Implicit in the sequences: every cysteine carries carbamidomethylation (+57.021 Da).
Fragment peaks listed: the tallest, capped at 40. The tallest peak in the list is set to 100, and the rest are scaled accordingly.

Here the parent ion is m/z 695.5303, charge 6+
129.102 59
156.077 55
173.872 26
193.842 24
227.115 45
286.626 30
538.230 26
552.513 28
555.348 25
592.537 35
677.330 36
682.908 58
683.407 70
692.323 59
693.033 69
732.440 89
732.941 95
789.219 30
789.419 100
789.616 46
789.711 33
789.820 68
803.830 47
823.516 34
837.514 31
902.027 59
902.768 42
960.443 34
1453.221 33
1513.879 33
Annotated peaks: 156.077 [y1+], 227.115 [y2+], 555.348 [b9++], 682.908 [b12++], 683.407 [b12++ isotope], 692.323 [y20+++], 732.440 [b13++], 732.941 [b13++ isotope], 837.514 [b15++], 902.027 [b16++]
Peptide call: DTLRRILQLPASVPIEYKAHGDCLRASASRAPPADDAH
Assignment confidence: 60%

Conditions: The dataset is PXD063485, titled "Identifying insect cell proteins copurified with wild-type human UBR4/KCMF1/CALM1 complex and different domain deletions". In terms of species, the sample is from Trichoplusia ni. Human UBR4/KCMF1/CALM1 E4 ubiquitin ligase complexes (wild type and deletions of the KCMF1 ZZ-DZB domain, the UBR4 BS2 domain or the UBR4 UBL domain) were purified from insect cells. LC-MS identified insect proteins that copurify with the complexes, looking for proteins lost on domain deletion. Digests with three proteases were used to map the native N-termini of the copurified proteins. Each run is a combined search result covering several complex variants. Experimental condition: strain: High Five cells; material: purified recombinant human UBR4/KCMF1/CALM1 complex with copurified insect proteins; extract: HisTrap affinity and size-exclusion purification. Protease used: Asp-N. Mass spectrometer Orbitrap Exploris 480, fragmentation HCD.